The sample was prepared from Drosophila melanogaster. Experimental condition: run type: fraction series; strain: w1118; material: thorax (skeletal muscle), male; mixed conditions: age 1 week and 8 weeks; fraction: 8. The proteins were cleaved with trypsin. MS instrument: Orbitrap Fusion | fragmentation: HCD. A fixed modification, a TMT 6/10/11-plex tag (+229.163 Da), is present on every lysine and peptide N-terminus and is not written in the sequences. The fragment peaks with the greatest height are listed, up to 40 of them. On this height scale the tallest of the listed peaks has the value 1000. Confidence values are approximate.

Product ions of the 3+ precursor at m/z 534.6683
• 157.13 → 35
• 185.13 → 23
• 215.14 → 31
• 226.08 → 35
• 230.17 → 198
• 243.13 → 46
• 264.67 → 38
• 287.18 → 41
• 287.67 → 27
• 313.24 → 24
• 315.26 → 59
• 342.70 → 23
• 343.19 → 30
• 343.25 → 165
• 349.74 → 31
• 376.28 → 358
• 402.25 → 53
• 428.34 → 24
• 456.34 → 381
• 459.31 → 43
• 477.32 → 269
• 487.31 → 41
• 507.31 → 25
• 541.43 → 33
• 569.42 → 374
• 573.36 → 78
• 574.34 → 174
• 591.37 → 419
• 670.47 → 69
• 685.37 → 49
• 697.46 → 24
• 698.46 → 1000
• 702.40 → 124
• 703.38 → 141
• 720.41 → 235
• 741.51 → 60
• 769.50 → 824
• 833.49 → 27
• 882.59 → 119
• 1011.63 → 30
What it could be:
* ILIEALENTK (prob. 99%)
Mods: only the fixed ones
Molecular formula: C67[13C]8H130N14[15N]2O21
Precursor error: +1.6 ppm
Explained intensity: 94%
Cleavages seen: 9 of 9
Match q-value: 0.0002
Observed mass: 1600.983 Da
Stretches of unproven order: none
Peaks accounted for: [(157.13, "internal-AL-CO"), (185.13, "internal-AL"), (215.14, "internal-IE-CO"), (230.17, "cleaved tag"), (243.13, "internal-IE"), (287.18, "y3-H2O++"), (287.67, "y3-NH3++"), (315.26, "a1+"), (343.25, "b1+"), (376.28, "y1+"), (428.34, "a2+"), (456.34, "b2+"), (459.31, "y2-H2O+"), (477.32, "y2+"), (541.43, "a3+"), (569.42, "b3+"), (573.36, "y3-H2O+"), (574.34, "y3-NH3+"), (591.37, "y3+"), (670.47, "a4+"), (698.46, "b4+"), (702.40, "y4-H2O+"), (703.38, "y4-NH3+"), (720.41, "y4+"), (741.51, "a5+"), (769.50, "b5+"), (833.49, "y5+"), (882.59, "b6+"), (1011.63, "b7+")]